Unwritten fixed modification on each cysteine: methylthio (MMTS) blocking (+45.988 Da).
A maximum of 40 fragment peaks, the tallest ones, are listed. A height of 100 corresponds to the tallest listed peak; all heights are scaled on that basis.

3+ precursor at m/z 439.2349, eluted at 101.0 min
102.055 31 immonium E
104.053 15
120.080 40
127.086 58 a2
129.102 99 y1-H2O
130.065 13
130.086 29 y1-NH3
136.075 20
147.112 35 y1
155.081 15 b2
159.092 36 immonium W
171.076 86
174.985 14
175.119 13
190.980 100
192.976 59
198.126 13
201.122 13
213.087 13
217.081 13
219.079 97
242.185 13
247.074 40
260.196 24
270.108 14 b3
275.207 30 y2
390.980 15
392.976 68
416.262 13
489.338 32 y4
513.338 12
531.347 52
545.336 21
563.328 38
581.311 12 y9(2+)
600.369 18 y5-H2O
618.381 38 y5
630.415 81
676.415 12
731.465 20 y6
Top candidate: GPDEWLETIKK
Probability: 99%
Mods: none
Molecular formula: C60H94N14O19
Precursor mass error: +0.7 ppm
Bonds covered: 7 of 10
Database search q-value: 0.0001
Protein's organism: Saccharomyces cerevisiae
Measured neutral mass: 1314.683 Da
Residues the ladder does not order: G1-P2, E4-W5, T8-I9

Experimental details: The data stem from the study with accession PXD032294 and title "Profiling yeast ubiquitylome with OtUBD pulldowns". In terms of species, the sample is from Saccharomyces cerevisiae. Experimental condition: material: whole cell lysate, affinity pulldown eluate; medium: YPD; time: mid-exponential phase. Proteins were digested with trypsin. Note that the instrument was Q Exactive.